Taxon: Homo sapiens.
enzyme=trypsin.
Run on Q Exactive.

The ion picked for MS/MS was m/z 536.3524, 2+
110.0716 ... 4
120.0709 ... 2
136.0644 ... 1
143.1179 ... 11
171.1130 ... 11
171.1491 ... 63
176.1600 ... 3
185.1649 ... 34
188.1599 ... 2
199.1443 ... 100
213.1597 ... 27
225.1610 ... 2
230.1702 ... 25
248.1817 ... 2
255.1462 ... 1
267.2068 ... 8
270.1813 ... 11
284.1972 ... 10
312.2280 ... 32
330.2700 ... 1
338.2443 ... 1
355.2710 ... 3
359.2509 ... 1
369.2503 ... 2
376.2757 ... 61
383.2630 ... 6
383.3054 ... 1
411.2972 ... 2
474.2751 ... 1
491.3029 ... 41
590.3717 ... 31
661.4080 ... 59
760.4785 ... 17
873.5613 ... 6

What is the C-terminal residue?
Lysine [K].

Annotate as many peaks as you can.
y1 +K[TMT6plex] (376.2757); y2 +D (491.3029); y3 +V (590.3717); y4 +A (661.4080); y5 +V (760.4785); y6 +L (873.5613); b2 +VV (199.1443); b3 +L (312.2280); b4 +V (411.2972); y1-NH3 (359.2509); y2-NH3 (474.2751); a2 (171.1491); int(VA-CO) (143.1179); int(VA) (171.1130); int(VL-CO) (185.1649); int(VL) (213.1597); int(VAV) (270.1813); int(LVA) (284.1972); int(VLVA) (383.2630); tag ion (230.1702)

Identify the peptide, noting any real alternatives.
  VVLVAVDK[TMT6plex], probability 0.99

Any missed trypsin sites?
None.